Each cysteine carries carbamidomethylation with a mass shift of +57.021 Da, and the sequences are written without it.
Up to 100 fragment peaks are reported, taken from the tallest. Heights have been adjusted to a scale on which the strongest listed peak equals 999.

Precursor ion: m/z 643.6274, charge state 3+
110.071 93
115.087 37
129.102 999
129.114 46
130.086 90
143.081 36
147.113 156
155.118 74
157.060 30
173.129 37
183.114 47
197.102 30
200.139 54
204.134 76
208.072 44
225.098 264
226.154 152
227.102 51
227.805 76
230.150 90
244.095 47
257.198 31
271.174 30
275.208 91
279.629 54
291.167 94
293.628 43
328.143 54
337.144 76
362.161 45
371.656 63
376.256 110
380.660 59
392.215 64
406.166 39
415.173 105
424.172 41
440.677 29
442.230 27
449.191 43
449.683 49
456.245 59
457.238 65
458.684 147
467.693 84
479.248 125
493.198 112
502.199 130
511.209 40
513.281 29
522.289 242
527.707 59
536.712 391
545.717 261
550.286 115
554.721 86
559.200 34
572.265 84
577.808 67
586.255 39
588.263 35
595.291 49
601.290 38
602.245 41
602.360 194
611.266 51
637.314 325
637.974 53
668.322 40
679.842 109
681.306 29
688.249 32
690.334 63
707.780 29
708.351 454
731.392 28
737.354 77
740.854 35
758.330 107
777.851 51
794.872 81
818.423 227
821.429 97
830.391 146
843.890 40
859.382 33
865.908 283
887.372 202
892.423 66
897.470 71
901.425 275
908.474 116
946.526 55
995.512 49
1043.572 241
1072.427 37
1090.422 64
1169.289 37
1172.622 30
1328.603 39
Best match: SHHSHSSSSSSLASASTSGK
How sure: secure
Modified residues: none
Molecular formula: C75H121N27O33
Monoisotopic mass: 1927.8620 Da
Error: -0.8 ppm
Intensity explained: 48%
Residues whose order the peaks leave open: S1-H2
Fragment ions: y1-H2O = 129.102, y8 = 708.351, y7 = 637.314, b2 = 225.098, b11-H2O++ = 545.717, y1 = 147.113, b9-H2O++ = 458.684, b10-H2O++ = 502.199, y5 = 479.248, y10 = 908.474, y6 = 550.286, b8-H2O++ = 415.173, y9 = 821.429, y3 = 291.167, immonium H = 110.071, y1-NH3 = 130.086, b11++ = 554.721, b9++ = 467.693, b6++ = 337.144, y2 = 204.134, b11-H2O = 1090.422, y4 = 392.215, b7-H2O++ = 371.656, y8-H2O = 690.334, b7++ = 380.660, b6-H2O++ = 328.143, b12++ = 611.266, y11 = 995.512, b3 = 362.161, b4 = 449.191, b5++ = 293.628, b8++ = 424.172, b10++ = 511.209, y18-H2O++ = 843.890, b5 = 586.255, y16++ = 740.854, a2 = 197.102, b14-H2O++ = 681.306

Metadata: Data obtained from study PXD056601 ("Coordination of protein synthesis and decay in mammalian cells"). Organism(s): Mus musculus. Enzymatic digestion was performed using trypsin. Precursors were fragmented using HCD; instrument: Orbitrap Exploris 480.